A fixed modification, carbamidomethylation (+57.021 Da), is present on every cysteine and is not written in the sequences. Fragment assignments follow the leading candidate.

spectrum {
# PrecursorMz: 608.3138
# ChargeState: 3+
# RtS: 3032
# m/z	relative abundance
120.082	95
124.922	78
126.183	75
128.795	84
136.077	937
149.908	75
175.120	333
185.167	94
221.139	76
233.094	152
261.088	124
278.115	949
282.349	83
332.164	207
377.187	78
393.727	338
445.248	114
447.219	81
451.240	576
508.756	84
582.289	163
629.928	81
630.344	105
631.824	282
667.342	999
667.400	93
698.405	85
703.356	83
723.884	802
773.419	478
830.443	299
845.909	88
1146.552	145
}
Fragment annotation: 175.120 [y1], 630.344 [y5], 393.727 [y6 2+], 451.240 [y7 2+], 508.756 [y8 2+], 582.289 [y9 2+], 631.824 [y10 2+], 667.342 [y11 2+], 723.884 [y12 2+], 773.419 [y13 2+], 830.443 [y14 2+], 278.115 [b2], 377.187 [b3], 1146.552 [y9-NH3], 261.088 [b2-NH3], 120.082 [immonium F], 136.077 [immonium Y]
Best match: YNVIAVFDDRPCVVR
P(correct): 0.99
Theoretical neutral mass: 1821.9196 Da
Error: -0.0 ppm
Share of listed intensity explained: 81%
Bonds covered: 11 of 14
Precursor neutral mass: 1821.920 Da

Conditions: The enzyme used for digestion was trypsin. The instrument in this experiment was Orbitrap Exploris 480; ions were fragmented by HCD.